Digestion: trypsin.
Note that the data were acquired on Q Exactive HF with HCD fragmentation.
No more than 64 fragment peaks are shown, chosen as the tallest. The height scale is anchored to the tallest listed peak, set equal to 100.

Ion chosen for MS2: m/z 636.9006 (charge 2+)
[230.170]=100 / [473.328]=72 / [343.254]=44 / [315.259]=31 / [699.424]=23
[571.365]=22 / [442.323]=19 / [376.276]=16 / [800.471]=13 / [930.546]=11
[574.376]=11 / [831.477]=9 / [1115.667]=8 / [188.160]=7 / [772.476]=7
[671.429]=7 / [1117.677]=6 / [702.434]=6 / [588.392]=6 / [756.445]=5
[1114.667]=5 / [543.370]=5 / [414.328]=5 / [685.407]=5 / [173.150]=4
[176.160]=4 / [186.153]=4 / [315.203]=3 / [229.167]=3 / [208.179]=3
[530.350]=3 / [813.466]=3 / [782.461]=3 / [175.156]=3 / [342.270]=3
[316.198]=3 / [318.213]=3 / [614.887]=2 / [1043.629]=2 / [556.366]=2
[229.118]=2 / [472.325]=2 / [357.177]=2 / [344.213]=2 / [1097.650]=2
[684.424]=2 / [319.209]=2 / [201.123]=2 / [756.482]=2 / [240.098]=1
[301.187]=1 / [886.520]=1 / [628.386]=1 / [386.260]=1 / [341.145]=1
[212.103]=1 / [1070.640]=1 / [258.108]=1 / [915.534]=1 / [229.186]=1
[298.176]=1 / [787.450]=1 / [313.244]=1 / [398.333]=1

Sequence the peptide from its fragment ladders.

The neutral mass of the precursor (m/z 636.9006, 2+) is 1271.787 Da.

y series, read from the C-terminus, starting from water plus a proton (19.018):
y1 376.276: +357.258 = K(+229.16)
y2 473.328: +97.052 = P
y3 574.376: +101.048 = T
y4 702.434: +128.058 = Q
y5 831.477: +129.043 = E
y6 930.546: +99.069 = V
MH+ - last y ion: 342.25 = L/I with the terminal +229.16

b series, read from the N-terminus, starting from a proton (1.007):
b1 343.254: +342.247 = L/I with the terminal +229.16
b2 442.323: +99.069 = V
b3 571.365: +129.042 = E
b4 699.424: +128.059 = Q
b5 800.471: +101.047 = T
The whole peptide (MH+ - H2O) lies 454.31 above the last b ion, matching possibly K(+229.16) + P (order not shown)

Peptide matched to the spectrum: (tmt)-IVEQTPK(tmt), computed mass 1271.785 Da. The mass differences alone cannot distinguish L from I.

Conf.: confident
Fragment annotation:
201.123 → internal VE-CO
229.118 → internal VE
230.170 → cleaved tag
240.098 → internal EQ-H2O
258.108 → internal EQ
315.259 → a1
343.254 → b1
357.177 → internal VEQ
376.276 → y1
414.328 → a2
442.323 → b2
473.328 → y2
543.370 → a3
556.366 → y3-H2O
571.365 → b3
574.376 → y3
628.386 → prec-NH3++
671.429 → a4
684.424 → y4-H2O
685.407 → y4-NH3
699.424 → b4
702.434 → y4
772.476 → a5
782.461 → b5-H2O
800.471 → b5
813.466 → y5-H2O
831.477 → y5
930.546 → y6